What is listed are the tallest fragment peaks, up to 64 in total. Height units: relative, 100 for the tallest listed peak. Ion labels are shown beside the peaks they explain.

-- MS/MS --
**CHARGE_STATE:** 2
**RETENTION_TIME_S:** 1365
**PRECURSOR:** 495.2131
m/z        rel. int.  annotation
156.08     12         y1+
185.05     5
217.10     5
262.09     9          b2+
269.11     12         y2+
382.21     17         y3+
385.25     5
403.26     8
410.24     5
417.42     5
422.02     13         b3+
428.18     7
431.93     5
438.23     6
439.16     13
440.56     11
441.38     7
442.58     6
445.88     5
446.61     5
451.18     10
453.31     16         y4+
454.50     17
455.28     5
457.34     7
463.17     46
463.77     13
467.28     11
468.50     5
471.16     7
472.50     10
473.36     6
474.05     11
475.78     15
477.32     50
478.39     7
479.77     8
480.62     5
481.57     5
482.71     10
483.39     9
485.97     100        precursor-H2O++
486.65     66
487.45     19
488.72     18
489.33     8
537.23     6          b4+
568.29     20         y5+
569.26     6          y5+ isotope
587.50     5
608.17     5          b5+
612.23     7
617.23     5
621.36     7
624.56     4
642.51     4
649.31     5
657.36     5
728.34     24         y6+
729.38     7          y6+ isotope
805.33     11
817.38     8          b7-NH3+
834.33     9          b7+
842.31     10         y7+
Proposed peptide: M[Oxidation]NC[Carbamidomethyl]DALLH
Confidence in the match: 0.99
Mods: oxidation on M1 and carbamidomethylation on C3 | Mass error: +1.0 ppm | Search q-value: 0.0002 | Peptide ends: one end was not made by the enzyme | Residues whose order the peaks leave open: none

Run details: Recorded for this sample: run type: standard; material: synthetic tryptic peptide pool. Instrument and fragmentation method: Orbitrap Fusion ETD, CID. Fragments were measured at unit resolution, so match them within 0.5 m/z. Source: synthetic peptides.